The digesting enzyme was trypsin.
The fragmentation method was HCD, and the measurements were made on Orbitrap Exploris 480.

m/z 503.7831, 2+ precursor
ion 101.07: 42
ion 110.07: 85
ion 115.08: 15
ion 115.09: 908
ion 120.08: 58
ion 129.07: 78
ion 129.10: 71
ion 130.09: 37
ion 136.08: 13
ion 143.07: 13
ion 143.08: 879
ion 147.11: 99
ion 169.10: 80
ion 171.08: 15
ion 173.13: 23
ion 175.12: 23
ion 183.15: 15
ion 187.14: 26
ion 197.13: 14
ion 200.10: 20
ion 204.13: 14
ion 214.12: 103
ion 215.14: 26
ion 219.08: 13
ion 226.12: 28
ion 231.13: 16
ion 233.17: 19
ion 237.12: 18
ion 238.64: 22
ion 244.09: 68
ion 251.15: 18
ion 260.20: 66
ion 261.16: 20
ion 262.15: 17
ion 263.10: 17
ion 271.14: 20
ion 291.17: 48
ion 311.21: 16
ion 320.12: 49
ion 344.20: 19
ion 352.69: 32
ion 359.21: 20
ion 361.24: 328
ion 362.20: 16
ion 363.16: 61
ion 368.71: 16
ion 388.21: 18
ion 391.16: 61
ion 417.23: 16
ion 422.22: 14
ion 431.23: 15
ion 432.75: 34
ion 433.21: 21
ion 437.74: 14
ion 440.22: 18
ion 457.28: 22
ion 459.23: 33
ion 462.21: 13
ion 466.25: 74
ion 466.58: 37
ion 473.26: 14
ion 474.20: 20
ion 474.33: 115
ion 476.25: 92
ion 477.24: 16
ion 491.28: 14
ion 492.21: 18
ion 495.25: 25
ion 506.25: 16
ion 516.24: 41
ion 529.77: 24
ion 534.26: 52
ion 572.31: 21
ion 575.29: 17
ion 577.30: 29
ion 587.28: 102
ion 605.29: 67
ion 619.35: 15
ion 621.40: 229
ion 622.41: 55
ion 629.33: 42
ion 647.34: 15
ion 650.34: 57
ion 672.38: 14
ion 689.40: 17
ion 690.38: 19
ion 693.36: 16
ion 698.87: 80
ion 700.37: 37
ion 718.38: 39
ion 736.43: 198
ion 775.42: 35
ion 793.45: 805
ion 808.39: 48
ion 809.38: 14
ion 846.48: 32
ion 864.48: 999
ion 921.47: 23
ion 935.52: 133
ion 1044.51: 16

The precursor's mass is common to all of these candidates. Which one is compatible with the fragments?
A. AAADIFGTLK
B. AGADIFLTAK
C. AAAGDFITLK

Answer: C
Matched b and y ion counts: 9 for A, 5 for B and 15 for C.

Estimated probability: 0.99
Annotation: 101.07 [internal-AG-CO] | 115.09 [a2] | 120.08 [Imm-F] | 129.07 [internal-AG] | 129.10 [y1-H2O] | 130.09 [y1-NH3] | 143.08 [b2] | 147.11 [y1] | 187.14 [internal-IT-CO] | 197.13 [internal-IT-H2O] | 200.10 [internal-AAG] | 214.12 [b3] | 215.14 [internal-IT] | 233.17 [internal-FI-CO] | 244.09 [internal-AGD] | 260.20 [y2] | 261.16 [internal-FI] | 263.10 [internal-DF] | 271.14 [b4] | 311.21 [y5 2+] | 320.12 [internal-GDF] | 361.24 [y3] | 368.71 [y6 2+] | 432.75 [y8 2+] | 433.21 [internal-GDFI] | 474.33 [y4] | 621.40 [y5] | 736.43 [y6] | 793.45 [y7] | 846.48 [y8-H2O] | 864.48 [y8] | 935.52 [y9]